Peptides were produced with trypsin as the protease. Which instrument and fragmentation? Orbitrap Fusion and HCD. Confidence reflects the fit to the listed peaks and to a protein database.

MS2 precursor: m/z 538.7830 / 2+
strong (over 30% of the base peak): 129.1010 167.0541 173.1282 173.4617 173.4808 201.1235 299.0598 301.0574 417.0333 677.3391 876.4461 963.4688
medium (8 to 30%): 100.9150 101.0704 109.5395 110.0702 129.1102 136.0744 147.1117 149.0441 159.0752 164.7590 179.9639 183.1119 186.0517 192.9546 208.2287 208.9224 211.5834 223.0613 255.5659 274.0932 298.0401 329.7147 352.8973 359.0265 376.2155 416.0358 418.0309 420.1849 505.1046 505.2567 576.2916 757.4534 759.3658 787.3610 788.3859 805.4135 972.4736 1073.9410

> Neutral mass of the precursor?
1075.551 Da, found by subtracting 1.00728 from the m/z and multiplying the difference by 2.

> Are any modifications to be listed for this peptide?
Modifications to report: none.

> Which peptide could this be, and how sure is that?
{"LSAQTAETQK": 0.99}

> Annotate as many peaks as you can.
129.1010 → y1-H2O
677.3391 → y6
173.1282 → a2
876.4461 → y8
963.4688 → y9
201.1235 → b2
576.2916 → y5
376.2155 → y3
183.1119 → b2-H2O
788.3859 → y7-NH3
505.2567 → y4
805.4135 → y7
147.1117 → y1
101.0704 → imm(Q)

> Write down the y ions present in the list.
y1, y3, y4, y5, y6, y7, y8 and y9.

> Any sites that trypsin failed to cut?
No.

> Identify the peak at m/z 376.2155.
m/z 376.2155 is labelled y3, which refers to the last 3 residues (TQK), charge 1+.